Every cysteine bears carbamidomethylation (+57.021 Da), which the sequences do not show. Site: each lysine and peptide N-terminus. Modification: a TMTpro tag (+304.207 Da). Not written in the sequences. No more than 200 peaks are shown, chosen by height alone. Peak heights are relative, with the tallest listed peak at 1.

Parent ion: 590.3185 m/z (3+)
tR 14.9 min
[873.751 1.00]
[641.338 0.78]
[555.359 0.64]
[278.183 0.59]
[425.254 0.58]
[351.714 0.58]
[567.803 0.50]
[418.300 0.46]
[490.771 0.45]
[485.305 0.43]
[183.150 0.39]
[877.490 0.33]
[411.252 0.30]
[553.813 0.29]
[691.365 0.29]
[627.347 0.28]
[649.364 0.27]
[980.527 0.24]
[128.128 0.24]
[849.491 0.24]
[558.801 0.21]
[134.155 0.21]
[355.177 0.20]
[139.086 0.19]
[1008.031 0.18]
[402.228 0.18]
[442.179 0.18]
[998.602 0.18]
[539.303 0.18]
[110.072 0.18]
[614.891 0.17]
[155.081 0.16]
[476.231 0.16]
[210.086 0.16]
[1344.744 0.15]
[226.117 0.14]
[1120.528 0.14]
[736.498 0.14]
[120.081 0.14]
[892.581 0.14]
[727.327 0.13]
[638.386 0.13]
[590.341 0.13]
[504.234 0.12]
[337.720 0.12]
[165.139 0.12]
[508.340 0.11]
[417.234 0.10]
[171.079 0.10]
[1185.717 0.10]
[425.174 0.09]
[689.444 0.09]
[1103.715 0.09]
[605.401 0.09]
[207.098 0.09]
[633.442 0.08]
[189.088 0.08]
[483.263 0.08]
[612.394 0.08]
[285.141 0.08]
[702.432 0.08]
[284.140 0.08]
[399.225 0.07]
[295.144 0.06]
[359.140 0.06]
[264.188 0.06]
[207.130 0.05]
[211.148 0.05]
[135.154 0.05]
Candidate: LHFFMPGFAPLTS, 99%
Modified residues: only the fixed ones | Elemental formula: C80[13C]7H126N16[15N]2O19S | Mass error: -0.3 ppm | Intensity explained: 47% | Bond coverage: 10 of 12 | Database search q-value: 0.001 | Order not shown by the fragments: P10-L11, T12-S13
Fragment assignments:
110.072,H immonium
120.081,F immonium
128.128,tag reporter
134.155,tag reporter
135.154,tag reporter
155.081,PG internal
189.088,y2-H2O+
207.098,y2+
278.183,b2++
295.144,FF internal
351.714,b3++
399.225,y4-H2O+
417.234,y4+
418.300,b1+
425.254,b4++
490.771,b5++
539.303,b6++
555.359,b2+
558.801,b7-H2O++
567.803,b7++
641.338,b8++
702.432,b3+
849.491,b4+
980.527,b5+

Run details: Sample organism: Homo sapiens. The sample: run type: fraction series; material: spinal cord tissue; extract: high-pH reversed-phase peptide fraction; fraction: 57. Cleavage enzyme: trypsin. Mass spectrometer: Orbitrap Astral. Fragmentation method: HCD.